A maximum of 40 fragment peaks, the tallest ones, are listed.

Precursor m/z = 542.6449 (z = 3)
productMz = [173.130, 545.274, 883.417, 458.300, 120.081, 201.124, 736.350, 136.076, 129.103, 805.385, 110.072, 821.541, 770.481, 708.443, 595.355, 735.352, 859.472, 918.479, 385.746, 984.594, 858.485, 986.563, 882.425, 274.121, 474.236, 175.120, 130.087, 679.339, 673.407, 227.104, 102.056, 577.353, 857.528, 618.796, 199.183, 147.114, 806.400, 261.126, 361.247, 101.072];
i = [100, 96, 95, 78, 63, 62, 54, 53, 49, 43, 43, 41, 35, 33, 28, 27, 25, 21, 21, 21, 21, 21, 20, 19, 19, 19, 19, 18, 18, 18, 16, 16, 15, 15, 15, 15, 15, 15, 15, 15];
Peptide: QYT(-h2o)VAPYLIHPLTK (likely)
Precursor neutral mass: 1624.913 Da
Peak labels: 147.114 -> y1, 361.247 -> y3, 458.300 -> y4, 595.355 -> y5, 708.443 -> y6, 984.594 -> y8, 474.236 -> b4, 545.274 -> b5, 805.385 -> b7, 918.479 -> b8, 129.103 -> y1-H2O, 130.087 -> y1-NH3, 577.353 -> y5-H2O, 274.121 -> b2-H2O, 101.072 -> a1, 261.126 -> internal-PY, 110.072 -> immonium H, 136.076 -> immonium Y

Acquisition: Organism(s): Acididesulfobacillus acetoxydans. Sample conditions: strain: DSM 29876; material: cells; medium: anoxic basal medium with glycerol and yeast extract; time: mid-exponential phase; treatment: nitrate as electron acceptor (20 mM nitrate). The digesting enzyme was trypsin. How were the spectra acquired? On Orbitrap Exploris 480, using HCD.